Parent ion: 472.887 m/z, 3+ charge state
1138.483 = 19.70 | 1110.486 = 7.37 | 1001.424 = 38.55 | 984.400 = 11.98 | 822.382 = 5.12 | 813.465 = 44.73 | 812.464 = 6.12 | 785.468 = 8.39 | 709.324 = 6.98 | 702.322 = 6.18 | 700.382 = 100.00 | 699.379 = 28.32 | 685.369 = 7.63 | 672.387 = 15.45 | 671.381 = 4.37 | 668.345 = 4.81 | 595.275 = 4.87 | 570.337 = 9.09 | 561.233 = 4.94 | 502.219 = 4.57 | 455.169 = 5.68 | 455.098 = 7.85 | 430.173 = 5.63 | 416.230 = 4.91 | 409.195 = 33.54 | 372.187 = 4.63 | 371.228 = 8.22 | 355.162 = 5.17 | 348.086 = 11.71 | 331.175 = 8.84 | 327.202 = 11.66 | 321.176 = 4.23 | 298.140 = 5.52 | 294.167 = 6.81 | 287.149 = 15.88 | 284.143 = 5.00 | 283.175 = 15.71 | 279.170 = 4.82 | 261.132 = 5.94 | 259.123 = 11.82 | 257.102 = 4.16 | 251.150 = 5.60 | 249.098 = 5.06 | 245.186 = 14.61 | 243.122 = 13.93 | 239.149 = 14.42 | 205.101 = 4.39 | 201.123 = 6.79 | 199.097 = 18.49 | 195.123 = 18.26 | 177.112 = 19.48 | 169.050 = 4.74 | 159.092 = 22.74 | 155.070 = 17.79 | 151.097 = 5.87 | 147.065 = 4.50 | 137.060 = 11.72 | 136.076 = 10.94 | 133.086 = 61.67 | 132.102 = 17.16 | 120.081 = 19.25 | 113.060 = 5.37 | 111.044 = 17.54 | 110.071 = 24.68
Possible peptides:
1. RHDWNYEHLF (prob. 0.99)
Elemental formula: C66H85N19O17
Theoretical neutral mass: 1415.6371 Da
Share of listed intensity explained: 28%
From protein: E3 ubiquitin-protein ligase RNF213 (RNF213, Q63HN8)
Peak assignments:
110.071 Imm-H
120.081 Imm-F
136.076 Imm-Y
159.092 Imm-W
205.101 b_3(2+)
279.170 y_2
294.167 b_2
298.140 b_4(2+)
355.162 b_5(2+)
409.195 b_3
416.230 y_3
430.173 int(YEH)
561.233 b_8-NH3(2+)
595.275 b_4
709.324 b_5
822.382 y_6
984.400 b_7-NH3
1001.424 b_7
1110.486 a_8
1138.483 b_8

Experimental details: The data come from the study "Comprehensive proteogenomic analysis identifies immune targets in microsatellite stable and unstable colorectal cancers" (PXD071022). The sample comes from Homo sapiens. Protease digestion: not performed. The instrument used was Orbitrap Ascend.